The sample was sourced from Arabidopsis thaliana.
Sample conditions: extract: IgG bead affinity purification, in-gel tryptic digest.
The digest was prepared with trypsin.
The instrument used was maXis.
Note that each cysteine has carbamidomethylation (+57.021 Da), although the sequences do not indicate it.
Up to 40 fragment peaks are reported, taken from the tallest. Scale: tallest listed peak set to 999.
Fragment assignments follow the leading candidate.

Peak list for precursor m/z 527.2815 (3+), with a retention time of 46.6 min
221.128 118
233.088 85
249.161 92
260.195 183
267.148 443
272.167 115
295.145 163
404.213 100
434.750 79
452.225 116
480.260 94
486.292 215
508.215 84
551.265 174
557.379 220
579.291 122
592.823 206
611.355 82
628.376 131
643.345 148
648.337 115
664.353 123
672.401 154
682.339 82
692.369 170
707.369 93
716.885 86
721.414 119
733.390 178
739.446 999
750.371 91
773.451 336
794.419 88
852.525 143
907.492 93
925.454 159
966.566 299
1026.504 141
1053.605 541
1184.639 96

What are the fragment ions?
260.195 = y2 | 267.148 = a2 | 295.145 = b2 | 486.292 = y4 | 592.823 = y10^2 | 643.345 = y11^2 | 716.885 = y12^2 | 739.446 = y6 | 852.525 = y7 | 966.566 = y8 | 1053.605 = y9 | 1184.639 = y10

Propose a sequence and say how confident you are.
1. FFTMSNLPRPELK, probability 0.99

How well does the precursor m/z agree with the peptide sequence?
The theoretical m/z is 527.2816, which gives an error of -0.1 ppm.

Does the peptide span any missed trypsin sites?
No site was missed.

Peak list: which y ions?
y2, y4, y6, y7, y8, y9, y10, y11 and y12.

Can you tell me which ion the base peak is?
m/z 739.446 = y6; the last 6 residues (PRPELK), charge 1+.